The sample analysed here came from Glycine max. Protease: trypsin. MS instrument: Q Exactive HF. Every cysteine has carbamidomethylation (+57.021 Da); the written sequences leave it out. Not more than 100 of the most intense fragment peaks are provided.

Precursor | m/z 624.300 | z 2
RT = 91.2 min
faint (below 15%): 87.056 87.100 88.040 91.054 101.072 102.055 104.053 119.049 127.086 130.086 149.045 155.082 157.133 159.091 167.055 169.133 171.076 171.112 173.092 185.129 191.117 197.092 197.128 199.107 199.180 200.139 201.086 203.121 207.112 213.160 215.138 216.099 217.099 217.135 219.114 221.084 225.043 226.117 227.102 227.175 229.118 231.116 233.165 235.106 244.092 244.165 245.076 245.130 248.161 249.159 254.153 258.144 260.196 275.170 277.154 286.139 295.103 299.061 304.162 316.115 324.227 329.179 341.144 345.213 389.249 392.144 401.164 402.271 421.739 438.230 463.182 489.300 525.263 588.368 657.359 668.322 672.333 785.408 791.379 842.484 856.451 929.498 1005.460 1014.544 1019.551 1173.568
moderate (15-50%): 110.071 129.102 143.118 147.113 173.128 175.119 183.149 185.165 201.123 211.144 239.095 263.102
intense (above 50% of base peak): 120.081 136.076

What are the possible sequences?
FDEAIFSYQK
Chance of being right: 99%
Next best: none close

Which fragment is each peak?
120.08: immonium F, 136.08: immonium Y, 129.10: y1-H2O, 147.11: y1, 263.10: b2, 235.11: a2, 130.09: y1-NH3, 102.06: immonium E, 672.33: y5, 101.07: immonium Q, 525.26: y4, 785.41: y6, 316.12: int. DEA, 258.14: y2-NH3, 392.14: b3, 438.23: y3, 856.45: y7, 275.17: y2, 463.18: b4, 88.04: immonium D

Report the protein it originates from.
Uncharacterized protein (LOC100815100, I1KPM9), residues 292 to 301; number of other genes with the same peptide: 1.

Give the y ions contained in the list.
y1, y2, y3, y4, y5, y6 and y7.

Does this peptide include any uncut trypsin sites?
Missed sites: 0.

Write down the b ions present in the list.
b2, b3 and b4.